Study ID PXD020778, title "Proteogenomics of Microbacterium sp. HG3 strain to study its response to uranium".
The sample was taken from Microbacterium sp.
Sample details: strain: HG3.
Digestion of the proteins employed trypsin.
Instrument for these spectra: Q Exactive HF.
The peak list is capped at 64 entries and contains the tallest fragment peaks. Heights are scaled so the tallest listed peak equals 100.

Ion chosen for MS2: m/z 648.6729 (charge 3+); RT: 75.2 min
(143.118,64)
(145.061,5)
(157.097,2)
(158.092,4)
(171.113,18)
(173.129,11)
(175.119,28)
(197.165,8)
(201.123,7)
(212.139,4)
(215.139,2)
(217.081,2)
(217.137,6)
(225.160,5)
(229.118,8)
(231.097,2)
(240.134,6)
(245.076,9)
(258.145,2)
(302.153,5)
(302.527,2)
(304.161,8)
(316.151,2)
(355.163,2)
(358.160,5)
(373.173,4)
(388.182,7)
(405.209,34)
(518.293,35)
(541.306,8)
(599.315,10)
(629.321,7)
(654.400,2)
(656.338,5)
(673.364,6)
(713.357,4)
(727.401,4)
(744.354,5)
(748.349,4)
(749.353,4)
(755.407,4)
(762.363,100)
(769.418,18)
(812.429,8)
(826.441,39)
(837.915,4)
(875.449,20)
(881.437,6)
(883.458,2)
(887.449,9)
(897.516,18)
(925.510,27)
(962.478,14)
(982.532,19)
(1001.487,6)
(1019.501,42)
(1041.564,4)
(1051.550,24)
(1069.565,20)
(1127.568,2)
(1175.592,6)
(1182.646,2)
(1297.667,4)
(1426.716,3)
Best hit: GIVDRIDGVGSLDEITER
How sure: near certain
PTMs: none | Formula: C81H138N24O31 | Theoretical neutral mass: 1942.9960 Da | Precursor mass error: +0.5 ppm | Intensity explained: 88% | Bond coverage: 15 of 17
Assignments: a(2) at 143.118 | internal GS at 145.061 | internal GV at 157.097 | y(1)-NH3 at 158.092 | b(2) at 171.113 | internal SL-CO at 173.129 | y(1) at 175.119 | internal SL at 201.123 | internal IT at 215.139 | internal DE-CO at 217.081 | internal ID at 229.118 | internal TE at 231.097 | internal GSL-H2O at 240.134 | internal DE at 245.076 | internal GSL at 258.145 | y(2) at 304.161 | internal SLD at 316.151 | internal LDE at 358.160 | y(6)-NH3^2 at 373.173 | y(3)-NH3 at 388.182 | y(3) at 405.209 | y(4) at 518.293 | b(5) at 541.306 | y(5)-H2O at 629.321 | b(6) at 654.400 | y(6)-H2O at 744.354 | y(6) at 762.363 | b(7) at 769.418 | b(8) at 826.441 | y(15)^2 at 837.915 | y(7) at 875.449 | y(16)^2 at 887.449 | a(9) at 897.516 | b(9) at 925.510 | y(8) at 962.478 | b(10) at 982.532 | y(9)-H2O at 1001.487 | y(9) at 1019.501 | a(11) at 1041.564 | b(11)-H2O at 1051.550 | b(11) at 1069.565 | y(11) at 1175.592 | b(12) at 1182.646 | b(13) at 1297.667 | b(14) at 1426.716